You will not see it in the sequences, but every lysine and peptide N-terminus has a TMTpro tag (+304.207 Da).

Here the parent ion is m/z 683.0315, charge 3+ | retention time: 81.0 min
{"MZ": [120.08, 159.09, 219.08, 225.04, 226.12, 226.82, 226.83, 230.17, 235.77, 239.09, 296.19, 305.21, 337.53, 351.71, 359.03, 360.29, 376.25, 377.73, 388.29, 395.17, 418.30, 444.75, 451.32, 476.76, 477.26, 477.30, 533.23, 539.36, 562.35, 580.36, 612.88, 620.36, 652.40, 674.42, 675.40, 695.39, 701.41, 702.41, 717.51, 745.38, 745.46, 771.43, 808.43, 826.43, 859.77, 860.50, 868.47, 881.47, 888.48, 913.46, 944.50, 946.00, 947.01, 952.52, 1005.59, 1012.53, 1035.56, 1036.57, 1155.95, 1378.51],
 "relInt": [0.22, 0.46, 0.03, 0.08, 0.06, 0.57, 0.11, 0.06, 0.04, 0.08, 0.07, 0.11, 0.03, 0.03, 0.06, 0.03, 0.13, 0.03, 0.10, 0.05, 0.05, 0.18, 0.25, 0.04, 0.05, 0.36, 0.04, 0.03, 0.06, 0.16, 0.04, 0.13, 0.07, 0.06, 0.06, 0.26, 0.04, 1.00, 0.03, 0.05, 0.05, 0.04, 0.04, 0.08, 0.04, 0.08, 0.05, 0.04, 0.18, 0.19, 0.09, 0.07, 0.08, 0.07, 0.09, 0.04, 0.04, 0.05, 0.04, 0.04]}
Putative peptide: ATPQWFVSMDQ(deam)K (confidence 99%)
Intensity explained: 53% | Bonds covered: 9 of 11 | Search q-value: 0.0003 | Observed mass: 2046.073 Da | Order not shown by the fragments: P3-Q4, W5-F6
Peak assignments: 120.08 is imm(F) | 159.09 is imm(W) | 219.08 is int SM | 226.12 is int PQ | 305.21 is cleaved tag | 376.25 is b(1) | 451.32 is y(1) | 477.30 is b(2) | 562.35 is y(2)-H2O | 580.36 is y(2) | 674.42 is a(4) | 695.39 is y(3) | 702.41 is b(4) | 808.43 is y(4)-H2O | 826.43 is y(4) | 913.46 is y(5) | 1012.53 is y(6) | 1035.56 is b(6)

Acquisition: Digestion of the proteins employed trypsin. Source instrument: Orbitrap Fusion Lumos.